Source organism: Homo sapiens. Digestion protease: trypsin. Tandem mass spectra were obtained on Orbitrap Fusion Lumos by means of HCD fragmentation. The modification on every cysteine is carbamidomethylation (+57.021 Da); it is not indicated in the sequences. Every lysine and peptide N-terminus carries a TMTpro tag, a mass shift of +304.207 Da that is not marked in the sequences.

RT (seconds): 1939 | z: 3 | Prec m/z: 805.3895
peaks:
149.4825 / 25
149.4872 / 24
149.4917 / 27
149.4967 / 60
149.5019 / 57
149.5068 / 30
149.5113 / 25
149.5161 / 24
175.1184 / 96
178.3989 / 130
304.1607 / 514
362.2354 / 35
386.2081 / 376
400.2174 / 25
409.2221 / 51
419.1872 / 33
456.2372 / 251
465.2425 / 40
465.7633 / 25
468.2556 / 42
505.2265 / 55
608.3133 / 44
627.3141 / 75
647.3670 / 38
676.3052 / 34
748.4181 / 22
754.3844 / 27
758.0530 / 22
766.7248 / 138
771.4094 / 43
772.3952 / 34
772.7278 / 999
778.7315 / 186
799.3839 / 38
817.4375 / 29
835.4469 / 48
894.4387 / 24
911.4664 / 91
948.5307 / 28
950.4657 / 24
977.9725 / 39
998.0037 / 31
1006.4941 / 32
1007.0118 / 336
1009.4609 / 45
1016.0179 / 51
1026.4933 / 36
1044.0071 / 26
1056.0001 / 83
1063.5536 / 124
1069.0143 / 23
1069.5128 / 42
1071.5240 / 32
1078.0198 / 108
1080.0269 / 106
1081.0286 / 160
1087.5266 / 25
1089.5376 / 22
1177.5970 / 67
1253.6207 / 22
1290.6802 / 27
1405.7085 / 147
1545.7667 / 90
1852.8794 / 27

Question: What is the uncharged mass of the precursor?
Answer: Evaluating 3 × (m/z − 1.00728) gives 2413.147 Da.

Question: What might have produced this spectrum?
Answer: GPTSTSIDNIDGT[+79.9663]PVRDER - almost certain

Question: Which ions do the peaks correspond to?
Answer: y1 (175.1184) | y2 (304.1607) | y3 (419.1872) | y6 (771.4094) | y6^2 (386.2081) | y8^2 (505.2265) | y11^2 (676.3052) | b1 (362.2354) | b4 (647.3670) | b5 (748.4181) | b6 (835.4469) | b7 (948.5307) | b8 (1063.5536) | b9 (1177.5970) | b10 (1290.6802) | b11 (1405.7085) | b17^2 (1056.0001) | y6-NH3 (754.3844) | y8-H3PO4 (911.4664) | y8-H3PO4^2 (456.2372) | y9-H3PO4 (1026.4933) | y11-H3PO4 (1253.6207) | y11-H3PO4^2 (627.3141) | y18-H3PO4^2 (977.9725) | b6-H2O (817.4375) | b13-H3PO4 (1545.7667) | b17-H3PO4^2 (1007.0118) | b18-H3PO4^2 (1071.5240) | parent-H3PO4^3 (772.7278) | parent-H2O^3 (799.3839) | int. PVRD (468.2556)